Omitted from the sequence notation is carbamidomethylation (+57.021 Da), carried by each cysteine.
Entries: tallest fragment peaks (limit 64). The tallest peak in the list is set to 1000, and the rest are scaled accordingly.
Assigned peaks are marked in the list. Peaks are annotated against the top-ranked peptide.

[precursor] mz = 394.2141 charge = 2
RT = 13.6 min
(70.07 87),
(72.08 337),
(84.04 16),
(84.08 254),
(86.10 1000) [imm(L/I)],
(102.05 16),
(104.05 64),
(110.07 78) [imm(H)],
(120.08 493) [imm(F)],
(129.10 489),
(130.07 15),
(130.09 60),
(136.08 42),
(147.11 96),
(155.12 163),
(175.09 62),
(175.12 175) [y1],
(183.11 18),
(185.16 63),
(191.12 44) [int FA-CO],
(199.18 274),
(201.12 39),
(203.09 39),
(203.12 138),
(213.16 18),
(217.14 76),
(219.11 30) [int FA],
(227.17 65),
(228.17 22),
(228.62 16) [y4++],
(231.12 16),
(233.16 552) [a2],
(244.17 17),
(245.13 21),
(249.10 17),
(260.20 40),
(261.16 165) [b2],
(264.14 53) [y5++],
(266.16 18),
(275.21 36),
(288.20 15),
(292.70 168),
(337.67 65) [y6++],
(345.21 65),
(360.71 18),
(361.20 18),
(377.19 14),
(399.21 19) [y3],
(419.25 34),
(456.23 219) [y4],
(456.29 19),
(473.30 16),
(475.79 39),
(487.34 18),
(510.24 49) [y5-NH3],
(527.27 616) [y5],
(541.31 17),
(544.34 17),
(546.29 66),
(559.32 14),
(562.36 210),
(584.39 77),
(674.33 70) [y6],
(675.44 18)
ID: LFAGSHR [0.98]
PTMs: none
Calculated mass: 786.4137 Da
Intensity explained: 51%
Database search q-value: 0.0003
Precursor neutral mass: 786.414 Da

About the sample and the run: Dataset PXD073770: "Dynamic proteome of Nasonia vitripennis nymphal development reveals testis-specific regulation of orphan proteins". Material from Nasonia vitripennis was analysed. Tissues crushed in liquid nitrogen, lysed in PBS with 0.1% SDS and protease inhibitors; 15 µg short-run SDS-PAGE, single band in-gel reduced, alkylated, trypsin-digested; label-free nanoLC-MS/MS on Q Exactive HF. The peptides come from proteins digested with trypsin. Spectrometer: Q Exactive HF.